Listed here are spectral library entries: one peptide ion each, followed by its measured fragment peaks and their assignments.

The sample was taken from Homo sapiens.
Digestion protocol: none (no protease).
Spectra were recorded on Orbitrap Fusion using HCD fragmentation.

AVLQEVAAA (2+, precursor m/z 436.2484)
84.044 (22.3) = immonium E-H2O
84.081 (10.4)
86.096 (80.2) = immonium L/I
90.055 (94.0) = y1
101.071 (22.2) = immonium Q
110.071 (18.4)
115.087 (20.0)
118.086 (8.5)
129.102 (22.7)
131.118 (15.0)
136.076 (16.3)
143.082 (27.8) = y2-H2O
143.118 (73.0) = a2
146.060 (14.3)
146.595 (8.2)
146.604 (12.1)
146.612 (27.4)
146.621 (13.5)
146.629 (9.3)
161.092 (100.0) = y2
171.113 (52.2) = b2
187.144 (23.3)
197.129 (7.8)
205.118 (9.2)
215.139 (7.6)
226.119 (11.2)
229.155 (16.0)
232.129 (18.2) = y3
241.082 (8.0)
242.150 (54.5) = int(LQ)
258.109 (25.3) = int(QE)
282.145 (7.6) = int(EVA-H2O)
282.634 (9.7)
284.197 (11.1) = b3
300.156 (10.5) = int(EVA)
304.144 (8.4)
340.150 (11.9)
356.205 (18.1)
357.177 (13.3) = int(QEV)
371.193 (32.1) = int(LQE)
375.214 (10.8)
382.220 (17.2)
391.725 (19.1)
411.188 (15.0)
412.256 (9.2) = b4
428.215 (7.5) = int(QEVA)
429.912 (44.6)
430.245 (27.8)
430.580 (8.5)
439.213 (16.8)
442.230 (8.1) = y5-H2O
442.266 (11.6)
467.208 (41.0)
470.262 (14.6) = int(VLQE)
482.225 (9.3)
541.299 (41.7) = b5
597.337 (14.8)
612.336 (24.5)
640.367 (40.0) = b6
683.374 (8.4) = y7-H2O
694.379 (9.4) = b7-NH3
701.383 (9.1) = y7
711.403 (92.9) = b7
782.440 (48.4) = b8
Est. probability: 99%

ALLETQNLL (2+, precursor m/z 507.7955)
84.044 (5.2) = immonium E-H2O
84.081 (22.9)
86.096 (100.0) = immonium L/I
87.055 (6.0) = immonium N
118.086 (4.0)
120.081 (14.9)
127.087 (5.3)
129.102 (30.4)
132.102 (34.0) = y1
146.601 (4.1)
146.609 (8.1)
146.618 (6.9)
146.626 (4.1)
157.097 (5.8)
157.134 (19.5) = a2
169.134 (6.4)
171.113 (6.9)
173.128 (7.2)
175.090 (4.0)
185.092 (9.5)
185.129 (18.4) = b2
197.129 (7.1)
199.108 (8.3)
201.124 (4.2)
217.134 (6.7)
219.134 (9.4)
230.114 (5.0)
233.150 (5.9)
242.186 (6.1)
243.134 (6.0)
245.129 (5.4)
245.186 (4.4) = y2
298.213 (6.2) = b3
312.192 (5.6)
316.187 (44.7)
330.203 (19.2)
335.726 (3.9)
342.724 (4.4)
385.706 (4.9)
416.258 (6.1)
427.256 (7.6) = b4
438.308 (9.0)
439.311 (12.8)
441.770 (5.3)
442.250 (10.0)
472.270 (15.4)
498.313 (34.7)
556.289 (4.2)
557.315 (4.2)
557.360 (5.5)
574.324 (5.3)
575.327 (12.1)
585.355 (9.4)
588.335 (5.9) = y5
670.443 (15.6)
682.428 (5.1)
683.431 (15.0)
684.437 (32.8)
698.438 (55.8)
770.404 (21.6) = b7
772.450 (5.8)
811.539 (4.3)
882.529 (14.3)
883.495 (13.8) = b8
Est. probability: 99%

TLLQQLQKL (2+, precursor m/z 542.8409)
84.045 (12.0) = immonium Q-NH3
84.078 (3.9)
84.081 (39.9) = immonium K-NH3
86.094 (6.6)
86.097 (62.5) = immonium L/I
101.072 (20.1) = immonium Q
110.072 (4.4)
120.082 (15.0)
129.097 (4.7)
129.103 (58.4)
131.119 (4.6)
132.103 (5.6) = y1
136.077 (6.3)
143.119 (6.3)
173.486 (5.4)
187.135 (6.5)
187.146 (100.0) = a2
197.130 (3.9) = b2-H2O
199.182 (5.2)
200.141 (3.5)
207.100 (5.7)
213.162 (6.6)
214.088 (4.3)
215.141 (40.9) = b2
225.126 (6.6)
239.116 (3.5)
239.153 (6.6)
240.101 (5.5)
240.137 (12.6)
242.152 (22.8) = int(LQ)
243.173 (3.9) = y2-NH3
257.127 (5.2) = int(QQ)
257.164 (3.8) = int(QK)
260.200 (26.5) = y2
312.232 (6.1)
328.227 (7.0) = b3
352.202 (4.0)
353.185 (9.1)
370.213 (17.1) = int(LQQ)
370.248 (6.1) = y3-H2O
371.233 (5.1) = y3-NH3
388.260 (6.6) = y3
435.779 (8.9) = y7^2
456.287 (3.9) = b4
477.298 (13.5) = b8^2
483.299 (4.1) = int(LLQQ)
501.345 (7.3) = y4
519.844 (4.5)
533.838 (5.3) = p-H2O^2
534.334 (8.8) = p-NH3^2
584.346 (6.3) = b5
612.377 (5.2) = y5-NH3
629.406 (11.5) = y5
667.298 (5.4)
697.433 (7.3) = b6
739.454 (5.0)
740.441 (10.8) = y6-NH3
753.398 (4.5)
757.465 (19.5) = y6
825.492 (17.0) = b7
841.462 (3.5)
853.523 (5.7) = y7-NH3
870.550 (50.8) = y7
877.438 (3.5)
Est. probability: 99%

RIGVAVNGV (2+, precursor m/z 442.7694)
84.081 (20.2)
86.096 (16.6) = immonium L/I
87.055 (12.9) = immonium N
90.055 (14.2)
112.087 (6.6) = immonium R-NH3
118.086 (34.0) = y1
127.050 (5.3)
129.102 (32.7)
143.118 (8.9) = int(IG-CO)
144.077 (3.8) = int(NG-CO)
157.097 (4.3) = y2-H2O
157.109 (4.0)
161.092 (22.2)
169.097 (5.9)
171.113 (5.5) = int(IG)
172.072 (10.6) = int(NG)
173.484 (20.4)
175.108 (42.4) = y2
197.165 (4.8)
209.092 (6.3)
214.119 (4.8) = int(VN)
225.171 (15.8)
226.119 (23.9)
240.135 (3.6)
253.167 (4.2) = b2-NH3
254.114 (23.5)
255.098 (3.6)
271.141 (8.6) = y3-H2O
272.125 (14.8) = y3-NH3
289.151 (15.8) = y3
310.188 (5.4) = b3-NH3
325.187 (9.4)
326.705 (4.4)
327.214 (6.9) = b3
329.182 (7.8)
355.720 (4.6) = b7^2
362.224 (4.4)
371.193 (15.6) = y4-NH3
381.261 (9.5)
384.230 (20.7) = b8^2
397.743 (8.0)
398.288 (24.6) = a4
409.256 (6.5) = b4-NH3
411.254 (4.4)
426.283 (37.5) = b4
433.765 (88.1) = p-H2O^2
436.243 (4.4)
436.577 (3.6)
452.299 (4.8)
469.325 (47.6) = a5
480.293 (5.4) = b5-NH3
497.320 (100.0) = b5
551.367 (5.7)
555.351 (20.0)
568.394 (45.0) = a6
596.389 (70.7) = b6
613.415 (26.2)
682.436 (12.9) = a7
710.431 (52.3) = b7
723.440 (34.3)
739.458 (8.8) = a8
749.443 (3.6) = b8-H2O
767.452 (29.9) = b8
794.477 (13.4)
Est. probability: 99%

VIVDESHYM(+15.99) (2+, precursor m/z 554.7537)
84.044 (3.6) = immonium E-H2O
84.081 (21.3)
86.096 (69.0) = immonium L/I
91.054 (2.7)
99.593 (2.9)
101.071 (2.9)
110.071 (24.7) = immonium H
129.102 (31.3)
132.102 (4.4)
136.076 (55.8) = immonium Y
164.118 (3.2)
166.053 (2.5) = y1
173.478 (2.6)
173.487 (2.7)
185.165 (68.9) = a2
213.160 (48.3) = b2
216.098 (7.2)
225.098 (5.6) = int(SH)
231.098 (3.4)
240.134 (7.5)
243.134 (2.7)
249.160 (28.8)
258.145 (2.3)
260.197 (5.0)
273.135 (3.7) = int(HY-CO)
277.155 (7.1)
301.130 (3.2) = int(HY)
312.229 (5.0) = b3
329.117 (4.9) = y2
345.141 (4.6)
402.177 (2.5) = y3-CH4SO
416.249 (5.0)
425.251 (3.1)
441.174 (3.3)
448.677 (5.6) = y7^2
451.158 (2.4)
466.176 (5.7) = y3
469.168 (5.5) = int(DESH)
488.776 (2.5)
489.772 (4.4)
505.219 (2.4) = y8^2
522.231 (2.5)
531.768 (3.5)
540.242 (6.0)
545.820 (3.2)
546.259 (2.6)
550.225 (3.1)
568.237 (6.0)
572.305 (9.5)
632.229 (2.5)
635.363 (5.5)
682.250 (7.3) = y5
700.400 (3.2)
703.305 (4.9)
731.301 (8.4)
733.280 (2.7) = y6-CH4SO
748.445 (4.0)
797.277 (30.2) = y6
831.493 (17.0)
832.347 (9.8) = y7-CH4SO
848.451 (4.2)
878.331 (3.2) = y7-H2O
896.346 (100.0) = y7
1009.428 (6.1) = y8
Est. probability: 99%

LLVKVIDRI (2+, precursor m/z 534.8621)
84.045 (7.9)
84.081 (30.4) = immonium K-NH3
86.094 (4.1)
86.097 (100.0) = immonium L/I
102.056 (8.2)
110.072 (7.3)
118.087 (5.4)
120.081 (21.0)
129.103 (51.1)
132.103 (35.1) = y1
136.076 (9.2)
143.119 (4.2)
157.134 (8.6)
173.130 (7.6)
173.483 (9.7)
175.120 (4.3)
185.130 (5.2)
185.166 (8.1)
187.109 (3.9)
197.130 (3.8)
199.182 (25.4) = a2
201.088 (6.1)
201.125 (6.1)
219.136 (4.0)
227.177 (24.9) = b2
228.172 (7.6)
229.120 (4.4)
231.172 (6.3)
243.136 (10.3)
288.205 (10.4) = y2
369.264 (4.4)
372.246 (7.8) = y6^2
403.233 (8.4) = y3
421.781 (7.4) = y7^2
455.726 (7.6)
469.281 (15.4)
469.725 (18.8)
478.322 (15.6) = y8^2
490.244 (6.1)
498.307 (6.7) = y4-H2O
502.303 (10.0)
516.318 (15.5) = y4
526.268 (4.4)
611.255 (5.8)
613.312 (11.6)
613.647 (6.2)
613.983 (4.2)
615.388 (39.0) = y5
630.398 (12.7)
667.432 (6.5)
695.427 (11.6)
702.367 (5.5)
724.341 (4.1)
729.468 (8.0)
743.483 (28.8) = y6
775.373 (11.1)
780.514 (7.9)
808.510 (12.3)
839.371 (61.3)
842.553 (28.4) = y7
849.435 (6.8)
850.438 (7.5)
937.554 (8.9)
938.439 (40.5)
Est. probability: 99%